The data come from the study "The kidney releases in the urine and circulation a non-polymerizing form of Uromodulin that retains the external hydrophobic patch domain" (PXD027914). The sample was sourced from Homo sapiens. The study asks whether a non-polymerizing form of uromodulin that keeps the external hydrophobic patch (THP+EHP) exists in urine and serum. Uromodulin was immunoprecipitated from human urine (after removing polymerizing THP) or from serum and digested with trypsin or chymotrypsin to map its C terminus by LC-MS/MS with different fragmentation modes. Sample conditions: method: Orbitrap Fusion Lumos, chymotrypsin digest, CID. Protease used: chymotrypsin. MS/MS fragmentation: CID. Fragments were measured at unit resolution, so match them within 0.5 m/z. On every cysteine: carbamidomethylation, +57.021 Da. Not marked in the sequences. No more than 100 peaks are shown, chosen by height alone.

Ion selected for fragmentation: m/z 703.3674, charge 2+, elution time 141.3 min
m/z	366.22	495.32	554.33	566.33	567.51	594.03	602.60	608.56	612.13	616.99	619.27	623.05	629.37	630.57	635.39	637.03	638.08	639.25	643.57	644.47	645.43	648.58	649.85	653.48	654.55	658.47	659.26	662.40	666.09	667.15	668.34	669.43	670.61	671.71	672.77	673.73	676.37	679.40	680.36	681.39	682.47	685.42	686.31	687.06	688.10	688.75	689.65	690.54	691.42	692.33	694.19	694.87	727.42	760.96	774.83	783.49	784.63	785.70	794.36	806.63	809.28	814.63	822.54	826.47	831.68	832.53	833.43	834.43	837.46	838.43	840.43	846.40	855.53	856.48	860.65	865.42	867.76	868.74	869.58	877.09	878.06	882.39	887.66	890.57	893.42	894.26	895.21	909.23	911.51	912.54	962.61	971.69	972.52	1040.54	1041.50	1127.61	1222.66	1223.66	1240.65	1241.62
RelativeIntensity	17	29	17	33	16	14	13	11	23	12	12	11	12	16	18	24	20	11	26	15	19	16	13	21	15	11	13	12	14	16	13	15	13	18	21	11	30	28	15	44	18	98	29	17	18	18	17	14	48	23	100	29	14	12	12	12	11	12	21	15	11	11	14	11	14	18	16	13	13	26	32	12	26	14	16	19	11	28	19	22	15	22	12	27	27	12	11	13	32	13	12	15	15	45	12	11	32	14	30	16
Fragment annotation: {"366.22": "y3 +SIM(ox)", "495.32": "y4 +E", "566.33": "y5 +A", "679.40": "y6 +L", "794.36": "y7 +D", "865.42": "y8 +A", "727.42": "b8", "840.43": "b9 +L", "911.51": "b10 +A", "1040.54": "b11 +E", "1127.61": "b12 +S", "1240.65": "b13 +I", "822.54": "b9-H2O", "893.42": "b10-H2O", "1222.66": "b13-H2O", "694.19": "parent-H2O 2+", "567.51": "y5 isotope", "680.36": "y6 isotope", "894.26": "b10-H2O isotope", "912.54": "b10 isotope", "1041.50": "b11 isotope", "1223.66": "b13-H2O isotope", "1241.62": "b13 isotope"}
ID: AIGLSVADLAESIM(ox) 99%
Molecular formula: C60H104N14O22S
Monoisotopic mass: 1404.7170 Da
Precursor error: +2.3 ppm
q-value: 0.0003
Source protein: L-lactate dehydrogenase A chain (LDHA, P00338)
Location: 251-264
Species: Homo sapiens
Neutral mass: 1404.720 Da